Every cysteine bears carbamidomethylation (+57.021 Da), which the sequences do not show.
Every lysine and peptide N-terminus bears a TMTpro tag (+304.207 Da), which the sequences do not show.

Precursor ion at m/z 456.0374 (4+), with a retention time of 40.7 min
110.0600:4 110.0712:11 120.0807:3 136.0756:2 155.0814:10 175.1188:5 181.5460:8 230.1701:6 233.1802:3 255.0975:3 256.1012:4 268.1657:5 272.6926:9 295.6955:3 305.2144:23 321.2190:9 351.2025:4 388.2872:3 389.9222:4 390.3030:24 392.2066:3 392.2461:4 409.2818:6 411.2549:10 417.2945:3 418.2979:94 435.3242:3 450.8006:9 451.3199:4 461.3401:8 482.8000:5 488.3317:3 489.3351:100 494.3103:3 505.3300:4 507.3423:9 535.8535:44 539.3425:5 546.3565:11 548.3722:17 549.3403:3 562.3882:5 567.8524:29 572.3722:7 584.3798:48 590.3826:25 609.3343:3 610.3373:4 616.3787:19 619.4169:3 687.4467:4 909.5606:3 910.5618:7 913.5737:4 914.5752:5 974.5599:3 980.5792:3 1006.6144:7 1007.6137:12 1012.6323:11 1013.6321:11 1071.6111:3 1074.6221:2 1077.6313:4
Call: LATPGLM[Oxidation]IRPK (confidence 0.99)
Molecular formula: C70[13C]14H147N17[15N]4O20S
Calculated mass: 1820.1203 Da
Error: +0.1 ppm
Explained intensity: 71%
Protein: Sodium/potassium-transporting ATPase subunit beta-2 (Atp1b2, P14231)
Residues: 77-87
Organism: Mus musculus
Neutral mass: 1820.120 Da
Residues whose order the peaks leave open: I8-R9
Ion assignments: {"155.0814": "int(PG)", "268.1657": "int(PGL)", "305.2144": "intact tag", "390.3030": "a(1)", "409.2818": "y(4) 2+", "411.2549": "y(8) 3+", "418.2979": "b(1)", "450.8006": "y(5)-CH4SO 2+", "451.3199": "y(1)", "461.3401": "a(2)", "482.8000": "y(5) 2+", "489.3351": "b(2)", "507.3423": "y(6)-CH4SO 2+", "535.8535": "y(7)-CH4SO 2+", "539.3425": "y(6) 2+", "548.3722": "y(2)", "562.3882": "a(3)", "567.8524": "y(7) 2+", "572.3722": "b(3)-H2O", "584.3798": "y(8)-CH4SO 2+", "590.3826": "b(3)", "616.3787": "y(8) 2+"}

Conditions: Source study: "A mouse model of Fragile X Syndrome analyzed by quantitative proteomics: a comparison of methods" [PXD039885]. The sample comes from Mus musculus. The sample: material: cerebellum; tmt mix: wild type and Fmr1 knockout. The enzyme used for digestion was trypsin. Mass spectrometer: Orbitrap Eclipse. Fragmentation method: HCD.